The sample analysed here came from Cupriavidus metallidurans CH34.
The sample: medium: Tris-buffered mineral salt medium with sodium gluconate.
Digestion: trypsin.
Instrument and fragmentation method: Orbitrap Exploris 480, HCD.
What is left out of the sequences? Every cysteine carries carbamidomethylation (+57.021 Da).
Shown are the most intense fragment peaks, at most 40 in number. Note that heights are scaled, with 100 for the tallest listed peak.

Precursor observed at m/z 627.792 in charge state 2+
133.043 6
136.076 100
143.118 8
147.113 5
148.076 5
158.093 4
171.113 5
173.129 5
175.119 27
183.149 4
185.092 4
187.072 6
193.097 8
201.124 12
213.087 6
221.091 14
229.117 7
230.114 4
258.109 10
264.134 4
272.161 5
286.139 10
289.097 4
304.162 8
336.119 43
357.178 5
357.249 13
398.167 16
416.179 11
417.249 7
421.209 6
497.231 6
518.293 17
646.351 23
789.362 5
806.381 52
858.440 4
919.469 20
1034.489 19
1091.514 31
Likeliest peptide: YGDLCQTLER, high
Modifications: only the fixed ones
Theoretical neutral mass: 1253.5710 Da
Matched intensity: 77%
Bonds covered: 9 of 9
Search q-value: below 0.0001
Source protein: 2-octaprenyl-6-methoxyphenol hydroxylase, FAD/NAD(P)-binding protein (ubiH, Q1LRB0)
Residues whose order the peaks leave open: none
Peaks accounted for: 133.04 (imm. C(cam)); 136.08 (imm. Y); 158.09 (y1-NH3); 175.12 (y1); 193.10 (a2); 201.12 (int. DL-CO); 221.09 (b2); 229.12 (int. DL); 230.11 (int. QT); 286.14 (int. GDL); 289.10 (int. CQ); 304.16 (y2); 336.12 (b3); 417.25 (y3); 518.29 (y4); 646.35 (y5); 789.36 (y6-NH3); 806.38 (y6); 919.47 (y7); 1034.49 (y8); 1091.51 (y9)